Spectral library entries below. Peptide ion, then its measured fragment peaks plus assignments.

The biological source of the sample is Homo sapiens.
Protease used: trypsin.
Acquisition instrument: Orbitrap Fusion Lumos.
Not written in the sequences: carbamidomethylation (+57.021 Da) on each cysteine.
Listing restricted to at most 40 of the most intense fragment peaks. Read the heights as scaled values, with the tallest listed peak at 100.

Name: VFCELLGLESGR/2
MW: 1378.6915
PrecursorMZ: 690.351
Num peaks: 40
120.080 45 imm F
129.101 11
133.042 18 imm C(cam)
136.074 6
165.101 6
175.118 13 y1
199.179 7
201.122 8
219.148 40 a2
229.118 6
232.140 6 y2
235.108 6
242.149 7
247.143 18 b2
262.086 7 internal-CE-CO
290.080 25 internal-CE
308.105 8 internal-FC
319.172 21 y3
403.164 26 internal-CEL
407.175 11 b3
437.150 11 internal-FCE
445.208 6
448.215 16 y4
536.217 8 b4
550.233 9 internal-FCEL
561.298 11 y5
604.278 7
618.204 6
618.319 100 y6
649.307 5 b5
731.403 86 y7
763.369 8
779.353 5
844.488 44 y8
891.427 6
892.437 11
973.530 41 y9
1133.559 62 y10
1280.646 5
1281.646 6
Match probability: 99%